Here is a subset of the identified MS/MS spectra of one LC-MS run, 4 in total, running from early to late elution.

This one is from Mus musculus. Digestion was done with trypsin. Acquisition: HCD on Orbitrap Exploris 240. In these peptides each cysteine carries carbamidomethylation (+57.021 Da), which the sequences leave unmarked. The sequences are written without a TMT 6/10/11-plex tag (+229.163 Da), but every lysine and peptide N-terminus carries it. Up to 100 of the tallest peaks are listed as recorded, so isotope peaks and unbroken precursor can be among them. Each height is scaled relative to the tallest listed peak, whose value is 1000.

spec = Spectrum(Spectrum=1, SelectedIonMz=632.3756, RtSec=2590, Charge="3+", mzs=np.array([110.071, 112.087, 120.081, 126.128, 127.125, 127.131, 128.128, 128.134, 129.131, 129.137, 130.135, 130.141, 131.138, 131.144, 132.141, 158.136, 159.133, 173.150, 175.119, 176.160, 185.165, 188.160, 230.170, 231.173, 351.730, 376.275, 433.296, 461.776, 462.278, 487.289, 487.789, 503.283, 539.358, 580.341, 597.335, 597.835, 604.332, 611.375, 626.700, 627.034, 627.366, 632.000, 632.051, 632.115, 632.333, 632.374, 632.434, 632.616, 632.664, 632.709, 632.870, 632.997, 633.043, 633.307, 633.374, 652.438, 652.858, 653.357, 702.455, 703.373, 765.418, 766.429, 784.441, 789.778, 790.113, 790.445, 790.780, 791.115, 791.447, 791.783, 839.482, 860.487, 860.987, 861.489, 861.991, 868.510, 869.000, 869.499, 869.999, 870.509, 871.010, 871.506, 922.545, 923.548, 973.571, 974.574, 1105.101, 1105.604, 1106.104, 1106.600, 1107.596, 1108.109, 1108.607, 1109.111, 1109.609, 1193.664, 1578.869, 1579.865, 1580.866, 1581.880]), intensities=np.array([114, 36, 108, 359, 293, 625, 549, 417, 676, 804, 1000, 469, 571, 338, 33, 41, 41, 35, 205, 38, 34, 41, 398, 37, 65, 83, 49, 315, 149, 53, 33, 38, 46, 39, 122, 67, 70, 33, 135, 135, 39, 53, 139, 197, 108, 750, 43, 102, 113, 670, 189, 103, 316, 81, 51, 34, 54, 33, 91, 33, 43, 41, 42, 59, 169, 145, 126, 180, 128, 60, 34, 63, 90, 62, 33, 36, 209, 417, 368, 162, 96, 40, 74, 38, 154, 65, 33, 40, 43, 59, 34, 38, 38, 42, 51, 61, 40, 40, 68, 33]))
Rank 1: KDGVDFGKWR (99%)
Monoisotopic mass: 1894.1034 Da
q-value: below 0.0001
Peak labels: 175.12 is y1 | 922.55 is y5 | 461.78 is y5(2+) | 1193.66 is y8 | 597.34 is y8(2+) | 702.46 is b2 | 351.73 is b2(2+) | 973.57 is b5 | 487.29 is b5(2+) | 626.70 is parent-NH3(3+) | 632.37 is parent(3+) | 112.09 is immonium R-NH3 | 120.08 is immonium F | 230.17 is whole tag | 126.13 is tag reporter | 127.13 is tag reporter | 127.13 is tag reporter | 128.13 is tag reporter | 128.13 is tag reporter | 129.13 is tag reporter | 129.14 is tag reporter | 130.14 is tag reporter | 130.14 is tag reporter | 131.14 is tag reporter | 131.14 is tag reporter | 132.14 is tag reporter isotope | 231.17 is whole tag isotope | 462.28 is y5(2+) isotope | 487.79 is b5(2+) isotope | 597.84 is y8(2+) isotope | 627.03 is parent-NH3(3+) isotope | 627.37 is parent-NH3(3+) 2nd isotope | 923.55 is y5 isotope | 974.57 is b5 isotope

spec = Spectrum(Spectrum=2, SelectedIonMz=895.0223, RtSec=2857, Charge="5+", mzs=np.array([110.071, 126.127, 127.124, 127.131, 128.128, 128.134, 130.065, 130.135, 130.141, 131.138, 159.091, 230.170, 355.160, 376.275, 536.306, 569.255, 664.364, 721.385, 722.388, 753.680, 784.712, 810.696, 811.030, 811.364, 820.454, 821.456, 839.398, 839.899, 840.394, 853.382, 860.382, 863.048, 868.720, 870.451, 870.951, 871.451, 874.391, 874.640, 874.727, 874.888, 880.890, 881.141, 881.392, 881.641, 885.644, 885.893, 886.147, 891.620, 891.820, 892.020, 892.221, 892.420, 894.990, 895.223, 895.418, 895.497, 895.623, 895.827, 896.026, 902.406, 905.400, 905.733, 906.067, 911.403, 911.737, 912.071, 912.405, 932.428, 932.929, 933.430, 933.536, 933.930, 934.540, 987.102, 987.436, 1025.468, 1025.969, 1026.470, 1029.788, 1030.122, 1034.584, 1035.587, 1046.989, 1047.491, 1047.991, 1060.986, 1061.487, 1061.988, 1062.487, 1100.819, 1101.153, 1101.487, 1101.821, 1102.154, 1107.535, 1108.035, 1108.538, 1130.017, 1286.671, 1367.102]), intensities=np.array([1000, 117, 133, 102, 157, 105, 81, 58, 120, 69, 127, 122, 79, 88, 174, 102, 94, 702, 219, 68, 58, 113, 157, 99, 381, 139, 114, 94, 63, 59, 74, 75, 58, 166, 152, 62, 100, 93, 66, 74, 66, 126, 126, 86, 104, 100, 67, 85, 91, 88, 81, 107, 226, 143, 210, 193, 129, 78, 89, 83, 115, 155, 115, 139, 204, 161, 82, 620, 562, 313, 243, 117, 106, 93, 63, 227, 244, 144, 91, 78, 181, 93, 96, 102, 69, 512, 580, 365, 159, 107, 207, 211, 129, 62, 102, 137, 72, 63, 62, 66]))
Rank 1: TNVCGMIQGTRDDADWAHGDSSQPEQVDHTLVGQCK (99%)
Monoisotopic mass: 4470.0793 Da
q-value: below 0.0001
Peak labels: 376.28 is y1 | 536.31 is y2 | 664.36 is y3 | 721.39 is y4 | 820.45 is y5 | 933.54 is y6 | 1034.58 is y7 | 1286.67 is y9 | 870.45 is y13(2+) | 1107.54 is y18(2+) | 892.42 is b6 | 839.40 is b13(2+) | 932.43 is b15(2+) | 1025.47 is b16(2+) | 1060.99 is b17(2+) | 810.70 is b20(3+) | 868.72 is b22(3+) | 911.40 is b23(3+) | 1100.82 is b28(3+) | 891.62 is parent-NH3(5+) | 355.16 is internal QPE | 569.26 is internal PEQVD | 110.07 is immonium H | 159.09 is immonium W | 230.17 is whole tag | 126.13 is tag reporter | 127.12 is tag reporter | 127.13 is tag reporter | 128.13 is tag reporter | 128.13 is tag reporter | 130.14 is tag reporter | 130.14 is tag reporter | 131.14 is tag reporter | 722.39 is y4 isotope | 811.03 is b20(3+) isotope | 811.36 is b20(3+) 2nd isotope | 821.46 is y5 isotope | 839.90 is b13(2+) isotope | 840.39 is b13(2+) 2nd isotope | 870.95 is y13(2+) isotope | 871.45 is y13(2+) 2nd isotope | 891.82 is parent-NH3(5+) isotope | 892.02 is parent-NH3(5+) 2nd isotope | 892.22 is parent-NH3(5+) 3rd isotope | 911.74 is b23(3+) isotope | 912.07 is b23(3+) 2nd isotope | 912.41 is b23(3+) 3rd isotope | 932.93 is b15(2+) isotope | 933.43 is b15(2+) 2nd isotope | 933.93 is b15(2+) 3rd isotope | 934.54 is y6 isotope | 1025.97 is b16(2+) isotope | 1026.47 is b16(2+) 2nd isotope | 1035.59 is y7 isotope | 1061.49 is b17(2+) isotope | 1061.99 is b17(2+) 2nd isotope | 1062.49 is b17(2+) 3rd isotope | 1101.15 is b28(3+) isotope | 1101.49 is b28(3+) 2nd isotope | 1101.82 is b28(3+) 3rd isotope | 1108.04 is y18(2+) isotope | 1108.54 is y18(2+) 2nd isotope

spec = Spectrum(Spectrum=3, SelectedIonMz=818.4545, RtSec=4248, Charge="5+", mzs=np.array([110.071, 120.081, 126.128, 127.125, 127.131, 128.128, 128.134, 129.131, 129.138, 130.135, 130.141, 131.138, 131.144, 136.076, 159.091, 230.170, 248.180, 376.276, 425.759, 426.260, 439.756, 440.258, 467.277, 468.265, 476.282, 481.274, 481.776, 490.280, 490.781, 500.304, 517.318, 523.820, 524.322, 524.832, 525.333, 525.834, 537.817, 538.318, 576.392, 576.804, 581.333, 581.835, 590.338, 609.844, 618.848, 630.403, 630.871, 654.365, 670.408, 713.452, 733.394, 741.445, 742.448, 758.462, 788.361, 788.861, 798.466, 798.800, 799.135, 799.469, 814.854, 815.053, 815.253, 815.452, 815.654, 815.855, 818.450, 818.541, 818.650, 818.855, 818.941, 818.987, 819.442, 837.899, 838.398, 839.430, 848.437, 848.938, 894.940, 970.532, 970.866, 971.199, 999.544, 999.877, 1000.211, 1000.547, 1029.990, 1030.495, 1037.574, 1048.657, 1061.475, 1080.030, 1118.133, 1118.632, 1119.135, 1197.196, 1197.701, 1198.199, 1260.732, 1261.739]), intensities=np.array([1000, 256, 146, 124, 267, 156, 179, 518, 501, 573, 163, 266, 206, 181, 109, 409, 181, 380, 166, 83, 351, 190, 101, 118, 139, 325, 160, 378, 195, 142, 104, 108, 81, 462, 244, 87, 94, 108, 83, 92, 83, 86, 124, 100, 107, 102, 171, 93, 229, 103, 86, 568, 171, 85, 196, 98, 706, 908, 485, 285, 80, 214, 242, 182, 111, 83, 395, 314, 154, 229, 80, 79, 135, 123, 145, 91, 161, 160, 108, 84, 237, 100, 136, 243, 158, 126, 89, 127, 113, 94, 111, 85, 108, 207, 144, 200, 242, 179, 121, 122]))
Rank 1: AAQIGAHTLSGACLDPAAFKELFPDWKEK (99%)
Monoisotopic mass: 4087.2376 Da
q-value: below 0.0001
Peak labels: 376.28 is y1 | 1048.66 is y4 | 524.83 is y4(2+) | 1260.73 is y6 | 630.87 is y6(2+) | 1197.20 is y14(2+) | 798.47 is y14(3+) | 970.53 is y19(3+) | 999.54 is y20(3+) | 500.30 is b3 | 670.41 is b5 | 741.45 is b6 | 439.76 is b7(2+) | 490.28 is b8(2+) | 590.34 is b10(2+) | 618.85 is b11(2+) | 654.37 is b12(2+) | 848.44 is b15(2+) | 481.27 is b8-H2O(2+) | 537.82 is b9-H2O(2+) | 581.33 is b10-H2O(2+) | 609.84 is b11-H2O(2+) | 839.43 is b15-H2O(2+) | 713.45 is a6 | 814.85 is parent-H2O(5+) | 815.05 is parent-NH3(5+) | 818.45 is parent(5+) | 110.07 is immonium H | 120.08 is immonium F | 159.09 is immonium W | 230.17 is whole tag | 126.13 is tag reporter | 127.13 is tag reporter | 127.13 is tag reporter | 128.13 is tag reporter | 128.13 is tag reporter | 129.13 is tag reporter | 129.14 is tag reporter | 130.14 is tag reporter | 130.14 is tag reporter | 131.14 is tag reporter | 131.14 is tag reporter | 440.26 is b7(2+) isotope | 481.78 is b8-H2O(2+) isotope | 490.78 is b8(2+) isotope | 525.33 is y4(2+) isotope | 525.83 is y4(2+) 2nd isotope | 538.32 is b9-H2O(2+) isotope | 581.84 is b10-H2O(2+) isotope | 742.45 is b6 isotope | 798.80 is y14(3+) isotope | 799.14 is y14(3+) 2nd isotope | 799.47 is y14(3+) 3rd isotope | 815.25 is parent-NH3(5+) isotope | 815.45 is parent-NH3(5+) 2nd isotope | 815.65 is parent-NH3(5+) 3rd isotope | 818.65 is parent(5+) isotope | 818.86 is parent(5+) 2nd isotope | 848.94 is b15(2+) isotope | 970.87 is y19(3+) isotope | 971.20 is y19(3+) 2nd isotope | 999.88 is y20(3+) isotope | 1000.21 is y20(3+) 2nd isotope | 1000.55 is y20(3+) 3rd isotope | 1197.70 is y14(2+) isotope | 1198.20 is y14(2+) 2nd isotope | 1261.74 is y6 isotope

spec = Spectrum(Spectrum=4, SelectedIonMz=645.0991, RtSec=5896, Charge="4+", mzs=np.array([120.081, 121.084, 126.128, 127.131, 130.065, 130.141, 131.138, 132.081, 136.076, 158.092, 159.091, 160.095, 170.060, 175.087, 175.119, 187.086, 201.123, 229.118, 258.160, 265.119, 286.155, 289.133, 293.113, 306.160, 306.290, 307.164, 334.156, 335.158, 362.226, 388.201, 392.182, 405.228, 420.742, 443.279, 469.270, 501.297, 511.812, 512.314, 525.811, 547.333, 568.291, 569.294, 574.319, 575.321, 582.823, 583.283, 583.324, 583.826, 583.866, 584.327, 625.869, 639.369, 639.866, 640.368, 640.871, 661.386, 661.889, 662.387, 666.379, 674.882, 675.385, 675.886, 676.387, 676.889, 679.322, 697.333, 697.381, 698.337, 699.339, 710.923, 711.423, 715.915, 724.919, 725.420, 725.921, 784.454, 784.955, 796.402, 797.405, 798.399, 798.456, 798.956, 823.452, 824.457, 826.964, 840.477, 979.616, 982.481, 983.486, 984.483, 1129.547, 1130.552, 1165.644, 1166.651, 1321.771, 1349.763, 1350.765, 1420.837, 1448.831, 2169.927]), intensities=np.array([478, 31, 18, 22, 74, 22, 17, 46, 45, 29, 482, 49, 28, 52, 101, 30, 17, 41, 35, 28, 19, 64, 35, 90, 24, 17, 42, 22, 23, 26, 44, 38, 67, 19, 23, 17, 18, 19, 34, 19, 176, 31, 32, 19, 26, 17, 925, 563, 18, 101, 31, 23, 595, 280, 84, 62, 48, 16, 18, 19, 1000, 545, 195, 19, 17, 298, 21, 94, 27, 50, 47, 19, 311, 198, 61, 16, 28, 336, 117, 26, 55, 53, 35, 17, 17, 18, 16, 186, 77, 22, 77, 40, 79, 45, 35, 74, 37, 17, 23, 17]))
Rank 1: DRPIEPLDLAVFWVEYVMR (99%)
Monoisotopic mass: 2576.3664 Da
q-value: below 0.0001
Peak labels: 175.12 is y1 | 306.16 is y2 | 405.23 is y3 | 568.29 is y4 | 697.33 is y5 | 796.40 is y6 | 982.48 is y7 | 1129.55 is y8 | 501.30 is b2 | 840.48 is b5 | 420.74 is b5(2+) | 469.27 is b6(2+) | 525.81 is b7(2+) | 1165.64 is b8 | 583.32 is b8(2+) | 639.87 is b9(2+) | 1349.76 is b10 | 675.39 is b10(2+) | 1448.83 is b11 | 724.92 is b11(2+) | 798.46 is b12(2+) | 158.09 is y1-NH3 | 289.13 is y2-NH3 | 388.20 is y3-NH3 | 679.32 is y5-H2O | 823.45 is b5-NH3 | 574.32 is b8-H2O(2+) | 666.38 is b10-H2O(2+) | 715.92 is b11-H2O(2+) | 1321.77 is a10 | 1420.84 is a11 | 201.12 is internal LD-CO | 229.12 is internal LD | 258.16 is internal WV-CO | 265.12 is internal EY-CO | 286.16 is internal WV | 293.11 is internal EY | 334.16 is internal FW | 392.18 is internal VEY | 120.08 is immonium F | 136.08 is immonium Y | 159.09 is immonium W | 126.13 is tag reporter | 127.13 is tag reporter | 130.14 is tag reporter | 131.14 is tag reporter | 121.08 is immonium F isotope | 160.10 is immonium W isotope | 307.16 is y2 isotope | 335.16 is internal FW isotope | 569.29 is y4 isotope | 583.83 is b8(2+) isotope | 584.33 is b8(2+) 2nd isotope | 640.37 is b9(2+) isotope | 640.87 is b9(2+) 2nd isotope | 675.89 is b10(2+) isotope | 676.39 is b10(2+) 2nd isotope | 676.89 is b10(2+) 3rd isotope | 698.34 is y5 isotope | 699.34 is y5 2nd isotope | 725.42 is b11(2+) isotope | 725.92 is b11(2+) 2nd isotope | 797.41 is y6 isotope | 798.96 is b12(2+) isotope | 824.46 is b5-NH3 isotope | 983.49 is y7 isotope | 984.48 is y7 2nd isotope | 1130.55 is y8 isotope | 1166.65 is b8 isotope | 1350.77 is b10 isotope